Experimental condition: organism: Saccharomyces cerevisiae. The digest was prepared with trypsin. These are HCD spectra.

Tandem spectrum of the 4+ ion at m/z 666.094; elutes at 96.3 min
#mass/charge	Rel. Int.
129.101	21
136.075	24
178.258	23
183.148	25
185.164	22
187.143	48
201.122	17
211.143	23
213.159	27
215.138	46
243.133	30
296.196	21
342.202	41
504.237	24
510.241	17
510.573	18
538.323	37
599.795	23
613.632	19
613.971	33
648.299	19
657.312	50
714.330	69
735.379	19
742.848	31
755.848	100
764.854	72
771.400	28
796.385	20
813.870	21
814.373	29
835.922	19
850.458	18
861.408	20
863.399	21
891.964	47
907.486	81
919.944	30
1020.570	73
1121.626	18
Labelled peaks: 187.143 is y3++, 850.458 is y7, 907.486 is y8, 1020.570 is y9, 211.143 is b2, 243.133 is b6+++, 599.795 is b10++, 657.312 is b11++, 714.330 is b12++, 764.854 is b13++, 510.241 is b13+++, 129.101 is y1-H2O, 648.299 is b11-H2O++, 755.848 is b13-H2O++, 183.148 is a2, 215.138 is internal-TL, 136.075 is immonium Y, 510.573 is b13+++ 13C
Likeliest peptide: PLIEHHDINEDNTLLGNYEALIK, probability 0.90
Share of listed intensity explained: 57%
Measured neutral mass: 2660.347 Da